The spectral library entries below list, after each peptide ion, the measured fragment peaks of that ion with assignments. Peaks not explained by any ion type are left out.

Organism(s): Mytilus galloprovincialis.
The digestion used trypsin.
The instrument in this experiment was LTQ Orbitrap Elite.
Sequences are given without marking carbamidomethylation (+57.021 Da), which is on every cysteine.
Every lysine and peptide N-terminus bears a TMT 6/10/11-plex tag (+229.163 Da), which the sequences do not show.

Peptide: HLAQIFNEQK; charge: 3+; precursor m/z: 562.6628
101.071 20 immonium Q
102.055 4 immonium E
110.071 23 immonium H
120.081 56 immonium F
230.171 72 tag ion
244.094 5 int(NE)
339.235 4 a1
340.209 4 b4 2+
367.230 53 b1
376.276 57 y1
480.315 32 b2
487.310 14 y2-NH3
504.335 24 y2
523.358 4 a3
551.352 86 b3
615.367 7 y3-H2O
633.379 19 y3
651.414 13 a4
679.410 100 b4
730.395 9 y4-NH3
747.420 26 y4
764.500 7 a5
792.495 15 b5
877.463 9 y5-NH3
894.484 11 y5
Probability correct: 0.99

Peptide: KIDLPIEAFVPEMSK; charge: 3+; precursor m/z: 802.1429
120.081 16 immonium F
230.170 30 tag ion
376.274 12 y1
411.225 5 int(PIEA)
463.308 22 y2
594.349 29 y3
723.388 18 y4
815.539 38 b3
820.443 100 y5
919.508 11 y6
928.615 17 b4
1267.787 11 b7
1338.821 11 b8
Probability correct: 0.99

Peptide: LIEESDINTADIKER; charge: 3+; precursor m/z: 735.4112
102.054 8 immonium E
175.119 22 y1
230.170 82 tag ion
315.259 16 a1
343.254 34 b1
456.337 14 b2
585.378 26 b3
714.420 23 b4
757.472 8 y4-NH3
774.498 24 y4
783.446 6 b5-H2O
801.450 9 b5
872.496 9 y5-NH3
889.521 19 y5
916.480 100 b6
943.531 12 y6-NH3
960.562 11 y6
1044.584 10 y7-NH3
1061.610 13 y7
1158.618 7 y8-NH3
1175.665 25 y8
1288.723 10 y9
1430.700 7 b11
1490.790 22 y11
1619.818 14 y12
Probability correct: 0.99

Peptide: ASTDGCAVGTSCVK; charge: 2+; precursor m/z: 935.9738
230.170 100 tag ion
273.212 25 a1
301.208 27 b1
360.242 13 a2
376.277 48 y1
388.240 24 b2
461.292 22 a3
475.343 15 y2
604.314 44 b4
635.377 14 y3
722.404 26 y4
793.367 34 a6
821.362 59 b6
823.454 24 y5
864.405 36 a7
880.477 100 y6
892.398 48 b7
963.476 26 a8
979.541 28 y7
991.470 49 b8
1267.624 61 y10
1396.593 35 b12
Probability correct: 0.99

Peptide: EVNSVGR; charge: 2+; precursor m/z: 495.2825
112.087 16 immonium R-NH3
158.092 33 y1-NH3
175.119 93 y1
230.170 50 tag ion
301.152 11 int(VNS)
314.181 8 y3-NH3
331.218 19 a1
359.213 40 b1
418.243 11 y4
458.281 35 b2
515.261 9 y5-NH3
532.285 14 y5
544.329 10 a3
572.325 78 b3
631.355 100 y6
641.344 22 b4-H2O
659.357 79 b4
730.430 22 a5
758.424 12 b5
Probability correct: 0.99